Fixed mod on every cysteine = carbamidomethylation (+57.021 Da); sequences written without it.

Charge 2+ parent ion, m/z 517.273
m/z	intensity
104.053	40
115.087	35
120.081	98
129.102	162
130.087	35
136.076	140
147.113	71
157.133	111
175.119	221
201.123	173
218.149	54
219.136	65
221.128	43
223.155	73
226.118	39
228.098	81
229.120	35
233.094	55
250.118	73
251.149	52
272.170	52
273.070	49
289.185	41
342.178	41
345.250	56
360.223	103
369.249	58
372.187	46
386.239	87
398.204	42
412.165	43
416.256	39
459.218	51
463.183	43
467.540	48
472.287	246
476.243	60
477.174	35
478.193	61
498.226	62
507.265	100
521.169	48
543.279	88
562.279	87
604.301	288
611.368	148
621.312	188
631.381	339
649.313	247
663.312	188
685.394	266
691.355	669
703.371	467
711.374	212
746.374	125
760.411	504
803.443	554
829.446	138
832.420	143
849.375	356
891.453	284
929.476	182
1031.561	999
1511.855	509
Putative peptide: AAMESALAAAK (confident, 99%)
Modified residues: none
Theoretical neutral mass: 1032.5274 Da
Explained intensity: 18%
Cleavages seen: 7 of 10
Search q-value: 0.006
Taxon: Chlamydomonas reinhardtii
Precursor neutral mass: 1032.531 Da
Fragment ions: 760.411 [y8+] | 631.381 [y7+] | 891.453 [y9+] | 201.123 [y2-NH3+] | 129.102 [y1-H2O+] | 360.223 [y4+] | 147.113 [y1+] | 218.149 [y2+] | 289.185 [y3+] | 104.053 [immonium M] | 130.087 [y1-NH3+] | 115.087 [a2+]

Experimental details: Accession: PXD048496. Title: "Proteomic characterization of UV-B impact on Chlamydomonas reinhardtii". Sample source (organism): Chlamydomonas reinhardtii. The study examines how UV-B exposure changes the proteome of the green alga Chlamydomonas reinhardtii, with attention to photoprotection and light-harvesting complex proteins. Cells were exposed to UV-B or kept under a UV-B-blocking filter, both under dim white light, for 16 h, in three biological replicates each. Cells disrupted with glass beads; membrane-enriched pellet solubilized in SDS/Laemmli, stacked in NuPAGE gel, in-gel trypsin digestion; nanoLC-MS/MS on a C18 column with 120-min gradient, Q Exactive HF, label-free. Peptides were generated by digestion with trypsin. Acquired on Q Exactive HF.